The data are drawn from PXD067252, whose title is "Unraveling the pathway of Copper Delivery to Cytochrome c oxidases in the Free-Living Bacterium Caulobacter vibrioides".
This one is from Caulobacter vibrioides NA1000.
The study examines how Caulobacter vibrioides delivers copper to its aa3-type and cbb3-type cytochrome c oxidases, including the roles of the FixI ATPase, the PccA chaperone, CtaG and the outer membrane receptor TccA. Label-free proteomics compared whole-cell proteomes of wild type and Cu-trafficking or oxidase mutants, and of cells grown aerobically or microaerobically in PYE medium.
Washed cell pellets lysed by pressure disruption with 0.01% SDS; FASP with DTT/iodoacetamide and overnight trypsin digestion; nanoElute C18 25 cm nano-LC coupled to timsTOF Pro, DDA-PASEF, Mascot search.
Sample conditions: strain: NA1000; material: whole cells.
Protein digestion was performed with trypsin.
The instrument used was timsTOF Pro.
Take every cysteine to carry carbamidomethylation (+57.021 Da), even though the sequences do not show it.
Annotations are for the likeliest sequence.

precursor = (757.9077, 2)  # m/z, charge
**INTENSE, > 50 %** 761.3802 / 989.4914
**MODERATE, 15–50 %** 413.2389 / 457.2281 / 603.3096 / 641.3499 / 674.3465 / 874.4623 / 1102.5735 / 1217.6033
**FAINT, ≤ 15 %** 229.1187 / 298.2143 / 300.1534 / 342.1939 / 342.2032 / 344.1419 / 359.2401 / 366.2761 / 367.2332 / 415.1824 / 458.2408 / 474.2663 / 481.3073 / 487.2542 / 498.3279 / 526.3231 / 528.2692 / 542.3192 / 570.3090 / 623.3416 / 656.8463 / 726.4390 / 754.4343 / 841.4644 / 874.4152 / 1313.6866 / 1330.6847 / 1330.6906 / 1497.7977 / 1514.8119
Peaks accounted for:
m/z 761.3802: y7
m/z 989.4914: y9
m/z 413.2389: b4
m/z 674.3465: y6
m/z 874.4623: y8
m/z 1217.6033: y11
m/z 641.3499: b6
m/z 1102.5735: y10
m/z 457.2281: int(IDLD)
m/z 603.3096: y5
m/z 498.3279: a5
m/z 342.2032: int(LID)
m/z 526.3231: b5
m/z 474.2663: y4
m/z 300.1534: int(DIA)
m/z 754.4343: b7
m/z 359.2401: y3
m/z 229.1187: int(ID)
m/z 1514.8119: parent
m/z 298.2143: b3
m/z 1330.6847: y12
m/z 623.3416: b6-H2O
m/z 656.8463: y12-H2O²⁺
m/z 841.4644: b8
m/z 726.4390: a7
Best candidate: ALIDLDLSAEDIAR [secure]
Chemical formula: C65H111N17O24
Calculated monoisotopic mass: 1513.7988 Da
Cleavages seen: 10 of 13
Protein: ATP-dependent protease subunit HslV (hslV, Q9A239)
Position in protein: 153-166
Species: Caulobacter vibrioides
Observed mass: 1513.801 Da
Order taken from the database: A1-L2, I12-R14